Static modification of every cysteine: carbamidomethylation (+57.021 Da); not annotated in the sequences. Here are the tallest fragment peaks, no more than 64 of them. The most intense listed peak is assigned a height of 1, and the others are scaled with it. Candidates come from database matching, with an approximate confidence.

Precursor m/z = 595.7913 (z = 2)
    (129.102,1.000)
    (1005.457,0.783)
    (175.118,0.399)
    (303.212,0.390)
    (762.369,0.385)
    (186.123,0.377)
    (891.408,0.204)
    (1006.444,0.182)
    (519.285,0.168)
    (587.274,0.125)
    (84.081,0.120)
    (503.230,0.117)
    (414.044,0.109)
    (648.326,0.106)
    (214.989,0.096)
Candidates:
  GKNENESEKR [0.99]
Theoretical neutral mass: 1189.5687 Da
Precursor mass error: -0.6 ppm
Backbone bonds with an ion: 7 of 9
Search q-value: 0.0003
Order not fixed by the main ion series: G1-K2, S7-E8
Peak assignments: y(1) +R (175.118), y(2) +K (303.212), y(4) +SE (519.285), y(5) +E (648.326), y(6) +N (762.369), y(7) +E (891.408), y(8) +N (1005.457), y(8)^2+ (503.230), b(2) +GK (186.123), p-17^2+ (587.274), Imm-K-17 (84.081)

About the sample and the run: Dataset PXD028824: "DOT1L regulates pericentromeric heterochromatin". Sample: Mus musculus. The study asks how the histone methyltransferase DOT1L promotes transcription of pericentromeric major satellite repeats in mouse embryonic stem cells and embryos. A co-immunoprecipitation of HA-tagged DOT1L from embryonic stem cells was analysed by mass spectrometry to identify interacting proteins such as the chromatin remodeler SMARCA5. The peptides result from digestion with trypsin. Acquisition was done on Q Exactive Plus.